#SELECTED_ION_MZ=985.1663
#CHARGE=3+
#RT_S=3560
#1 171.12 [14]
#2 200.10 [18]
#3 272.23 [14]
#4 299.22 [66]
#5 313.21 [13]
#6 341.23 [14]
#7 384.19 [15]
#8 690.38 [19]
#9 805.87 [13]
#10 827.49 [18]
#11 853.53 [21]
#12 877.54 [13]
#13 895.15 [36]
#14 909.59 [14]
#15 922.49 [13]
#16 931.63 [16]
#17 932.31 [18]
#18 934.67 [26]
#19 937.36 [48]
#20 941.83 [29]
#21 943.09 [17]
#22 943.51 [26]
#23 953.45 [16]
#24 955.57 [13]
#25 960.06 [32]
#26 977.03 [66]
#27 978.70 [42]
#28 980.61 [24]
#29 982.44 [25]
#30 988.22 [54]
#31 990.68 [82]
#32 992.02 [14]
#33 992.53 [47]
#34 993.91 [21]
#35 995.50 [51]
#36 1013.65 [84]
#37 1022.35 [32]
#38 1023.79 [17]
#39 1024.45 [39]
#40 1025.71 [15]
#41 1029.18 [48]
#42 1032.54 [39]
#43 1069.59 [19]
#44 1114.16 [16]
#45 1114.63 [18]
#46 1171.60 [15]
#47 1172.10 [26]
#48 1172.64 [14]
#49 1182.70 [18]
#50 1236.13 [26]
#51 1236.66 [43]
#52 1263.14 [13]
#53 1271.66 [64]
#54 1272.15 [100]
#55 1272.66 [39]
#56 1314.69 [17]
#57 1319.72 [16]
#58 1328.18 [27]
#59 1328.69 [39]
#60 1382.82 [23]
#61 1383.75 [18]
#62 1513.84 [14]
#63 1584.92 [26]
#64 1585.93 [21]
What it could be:
- VAQIAEDEDVDAIAMSLLNGAHGTLFPR | 99%
Modifications: none | Error: +4.0 ppm | Matched intensity: 26% | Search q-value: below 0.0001 | From protein: Cobalamin B12-binding domain protein (Nmar_0958, A9A2E3) | Taxon: Nitrosopumilus maritimus | Residues whose order the peaks leave open: V1-A2, E8-D9, V10-I13, S16-L17, G20-A21, G23-F26, P27-R28
Fragment annotation: b2 = 171.12, y2 = 272.23, b3 = 299.22, a4 = 384.19, y6 = 690.38, y7 = 827.49, b17-H2O²⁺ = 877.54, b9-H2O = 953.45, y9 = 955.57, y19²⁺ = 992.02, y10 = 1069.59, y21²⁺ = 1114.16, y22²⁺ = 1171.60, y11 = 1182.70, y23²⁺ = 1236.13, y24²⁺ = 1271.66, y25²⁺ = 1328.18, y13 = 1382.82, y13 iso1 = 1383.75, y14 = 1513.84, y15 = 1584.92, y15 iso1 = 1585.93

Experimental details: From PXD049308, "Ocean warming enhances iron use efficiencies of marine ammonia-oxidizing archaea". The sample under study is from Nitrosopumilus maritimus SCM1. The sample: strain: SCM1; material: whole cells; medium: trace metal clean medium with 1 mM ammonia. Peptides were generated by digestion with trypsin. Measured on Orbitrap Fusion. MS2 resolution: low (0.5 m/z tolerance).